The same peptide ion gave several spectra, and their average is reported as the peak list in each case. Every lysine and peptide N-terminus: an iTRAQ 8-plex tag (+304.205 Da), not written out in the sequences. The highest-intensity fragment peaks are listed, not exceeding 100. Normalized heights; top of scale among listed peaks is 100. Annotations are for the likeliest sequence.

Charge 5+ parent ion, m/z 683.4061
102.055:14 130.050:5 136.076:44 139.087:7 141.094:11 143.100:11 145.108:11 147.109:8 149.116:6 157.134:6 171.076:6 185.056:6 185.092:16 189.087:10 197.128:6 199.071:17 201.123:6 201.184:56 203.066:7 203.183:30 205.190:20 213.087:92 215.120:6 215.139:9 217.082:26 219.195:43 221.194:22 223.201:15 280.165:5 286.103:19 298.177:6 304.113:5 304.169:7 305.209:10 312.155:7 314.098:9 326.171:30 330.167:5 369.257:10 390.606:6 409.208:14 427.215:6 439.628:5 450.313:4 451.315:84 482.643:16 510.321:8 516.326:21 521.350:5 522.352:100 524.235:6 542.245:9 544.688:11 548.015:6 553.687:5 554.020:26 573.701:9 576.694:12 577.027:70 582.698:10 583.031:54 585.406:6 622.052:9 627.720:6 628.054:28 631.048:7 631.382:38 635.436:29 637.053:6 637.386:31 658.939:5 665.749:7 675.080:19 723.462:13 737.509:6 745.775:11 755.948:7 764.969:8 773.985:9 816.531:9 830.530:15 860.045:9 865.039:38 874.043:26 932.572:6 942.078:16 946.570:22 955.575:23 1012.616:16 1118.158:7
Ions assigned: immonium E 102.06; immonium Y 136.08; SD-H2O internal 185.06; PD-CO internal 185.09; TL-H2O internal 197.13; LS internal 201.12; SD internal 203.07; PD internal 213.09; TL internal 215.14; tag ion 305.21; LPD internal 326.17; b1^2 369.26; b2^3 390.61; b3^3 439.63; y1 451.32; b4^3 482.64; b5^3 516.33; y2 522.35; b6^3 554.02; b7^3 583.03; b2^2 585.41; y3 635.44; b8^3 637.39; b3^2 658.94; b9^3 675.08; b4^2 723.46; b1 737.51; b11^3 745.78; b5^2 773.99; b6^2 830.53; b7-H2O^2 865.04; b7^2 874.04; b8-H2O^2 946.57; b8^2 955.58; b11^2 1118.16
Best candidate: KKFETLSYLPDLSDVELAK (prob. 0.99)
Modified residues: only the fixed ones
Elemental formula: C129[13C]28H258N34[15N]4O44
Calculated monoisotopic mass: 3411.9940 Da
Intensity explained: 53%
Order taken from the database: P10-D11, L12-E16

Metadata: Organism of origin: Arabidopsis thaliana. Fragmentation was done with HCD.